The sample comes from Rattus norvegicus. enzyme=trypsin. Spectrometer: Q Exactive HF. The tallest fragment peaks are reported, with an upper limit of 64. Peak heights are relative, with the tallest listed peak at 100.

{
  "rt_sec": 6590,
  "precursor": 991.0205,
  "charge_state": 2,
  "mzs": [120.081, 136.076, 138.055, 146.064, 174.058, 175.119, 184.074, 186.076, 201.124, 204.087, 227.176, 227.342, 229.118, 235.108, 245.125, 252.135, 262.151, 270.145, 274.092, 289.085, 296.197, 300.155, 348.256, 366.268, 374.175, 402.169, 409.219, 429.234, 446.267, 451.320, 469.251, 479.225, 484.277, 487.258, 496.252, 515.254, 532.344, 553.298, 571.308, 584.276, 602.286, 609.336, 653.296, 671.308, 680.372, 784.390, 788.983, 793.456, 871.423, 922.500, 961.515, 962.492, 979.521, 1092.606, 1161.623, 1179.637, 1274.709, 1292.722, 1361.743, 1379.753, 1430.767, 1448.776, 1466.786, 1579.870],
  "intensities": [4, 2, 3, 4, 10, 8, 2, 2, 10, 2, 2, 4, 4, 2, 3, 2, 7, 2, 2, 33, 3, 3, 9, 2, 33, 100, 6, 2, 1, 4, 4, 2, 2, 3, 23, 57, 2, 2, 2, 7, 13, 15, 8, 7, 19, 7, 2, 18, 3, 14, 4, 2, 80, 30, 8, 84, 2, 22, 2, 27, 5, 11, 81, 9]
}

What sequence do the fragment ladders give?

From precursor m/z 991.0205 and charge 2+, the neutral mass comes to 1980.026 Da.

y series | from C-terminus | start H2O + H+ (19.018):
y1 175.119: +156.101 = R
y2 262.151: +87.032 = S
y3 409.219: +147.068 = F
y4 496.252: +87.033 = S
y5 609.336: +113.084 = L/I
y6 680.372: +71.036 = A
y7 793.456: +113.084 = L/I
y8 922.500: +129.044 = E
y9 979.521: +57.021 = G
y10 1092.606: +113.085 = L/I
y11 1179.637: +87.031 = S
y12 1292.722: +113.085 = L/I
y13 1379.753: +87.031 = S
y14 1466.786: +87.033 = S
y15 1579.870: +113.084 = L/I
From the last y ion to the intact peptide (MH+): 401.16 = a stretch that the mass alone does not identify

b ladder from the N-terminus, baseline proton = 1.007:
b1 174.058: +173.051 = M with the terminal +42.01
b2 289.085: +115.027 = D
b3 402.169: +113.084 = L/I
b4 515.254: +113.085 = L/I
b5 602.286: +87.032 = S

(+42.01)-MDLISSLSLGELALSFSR is the matched peptide, and its calculated mass is 1980.024 Da. Telling L from I takes more than these masses.

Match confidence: 99%
Ion assignments: 120.081 [immonium F]; 146.064 [a1+]; 174.058 [b1+]; 175.119 [y1+]; 201.124 [internal-IS]; 227.176 [internal-LI]; 229.118 [internal-DL]; 235.108 [internal-SF]; 245.125 [y2-NH3+]; 262.151 [y2+]; 289.085 [b2+]; 300.155 [internal-LGE]; 374.175 [a3+]; 402.169 [b3+]; 409.219 [y3+]; 429.234 [internal-DLIS]; 479.225 [y4-NH3+]; 487.258 [a4+]; 496.252 [y4+]; 515.254 [b4+]; 584.276 [b5-H2O+]; 602.286 [b5+]; 609.336 [y5+]; 671.308 [b6-H2O+]; 680.372 [y6+]; 784.390 [b7-H2O+]; 793.456 [y7+]; 871.423 [b8-H2O+]; 922.500 [y8+]; 961.515 [y9-H2O+]; 962.492 [y9-NH3+]; 979.521 [y9+]; 1092.606 [y10+]; 1161.623 [y11-H2O+]; 1179.637 [y11+]; 1274.709 [y12-H2O+]; 1292.722 [y12+]; 1361.743 [y13-H2O+]; 1379.753 [y13+]; 1448.776 [y14-H2O+]; 1466.786 [y14+]; 1579.870 [y15+]